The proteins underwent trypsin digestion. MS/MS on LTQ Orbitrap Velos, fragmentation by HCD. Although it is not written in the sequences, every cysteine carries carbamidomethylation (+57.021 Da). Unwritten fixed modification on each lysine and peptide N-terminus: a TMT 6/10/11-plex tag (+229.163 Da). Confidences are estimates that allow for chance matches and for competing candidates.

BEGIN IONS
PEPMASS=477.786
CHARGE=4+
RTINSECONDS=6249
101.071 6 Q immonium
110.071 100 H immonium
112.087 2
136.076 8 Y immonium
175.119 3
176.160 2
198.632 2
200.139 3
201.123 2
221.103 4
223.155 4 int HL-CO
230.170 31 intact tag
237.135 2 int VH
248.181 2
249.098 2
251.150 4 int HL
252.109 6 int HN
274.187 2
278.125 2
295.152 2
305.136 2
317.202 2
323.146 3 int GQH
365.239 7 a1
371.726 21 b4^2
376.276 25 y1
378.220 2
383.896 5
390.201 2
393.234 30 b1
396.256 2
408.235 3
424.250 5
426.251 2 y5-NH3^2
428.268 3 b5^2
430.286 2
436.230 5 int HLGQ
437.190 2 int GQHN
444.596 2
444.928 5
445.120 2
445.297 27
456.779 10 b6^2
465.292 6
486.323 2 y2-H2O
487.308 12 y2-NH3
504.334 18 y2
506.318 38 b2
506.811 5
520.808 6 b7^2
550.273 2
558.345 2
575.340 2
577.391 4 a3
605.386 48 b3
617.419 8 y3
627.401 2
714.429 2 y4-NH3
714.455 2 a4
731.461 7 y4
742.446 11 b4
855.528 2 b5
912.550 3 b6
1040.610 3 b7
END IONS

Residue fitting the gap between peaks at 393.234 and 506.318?
Gap 113.084: leucine or isoleucine (L/I), residue mass 113.084.

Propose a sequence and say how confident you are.
YIVHLGQHNLQK
Chance of being right: 99%
Other candidates: none in contention

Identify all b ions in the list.
b1, b2, b3, b4, b5, b6 and b7.

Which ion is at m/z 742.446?
Ion: b4. m/z: 742.446. Corresponds to the first 4 residues (YIVH), charge 1+.

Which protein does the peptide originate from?
Kallikrein-11 (KLK11, Q9UBX7), residues 100 to 111.

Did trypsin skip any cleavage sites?
Missed sites: 0.